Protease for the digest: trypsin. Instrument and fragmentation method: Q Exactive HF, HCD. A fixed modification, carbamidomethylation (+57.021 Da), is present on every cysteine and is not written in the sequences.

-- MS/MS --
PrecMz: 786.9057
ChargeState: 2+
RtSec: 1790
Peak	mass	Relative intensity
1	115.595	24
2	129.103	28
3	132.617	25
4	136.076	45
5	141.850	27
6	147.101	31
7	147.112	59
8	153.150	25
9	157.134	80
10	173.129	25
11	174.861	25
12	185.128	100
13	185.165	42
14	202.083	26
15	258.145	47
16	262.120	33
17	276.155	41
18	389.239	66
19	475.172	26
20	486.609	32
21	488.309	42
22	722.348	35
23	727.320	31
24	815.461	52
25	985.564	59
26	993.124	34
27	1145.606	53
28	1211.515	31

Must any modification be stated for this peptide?
No modifications to list.

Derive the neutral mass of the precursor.
The m/z less the proton mass (1.00728), all multiplied by 2, is 1571.797 Da.

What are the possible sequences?
- IAENCGLNGGVVLEK	99%

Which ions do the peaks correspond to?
{"y1+": 147.112, "y2+": 276.155, "y3+": 389.239, "y4+": 488.309, "y8+": 815.461, "y10+": 985.564, "y11+": 1145.606, "b2+": 185.128, "y1-H2O+": 129.103, "y2-H2O+": 258.145, "a2+": 157.134}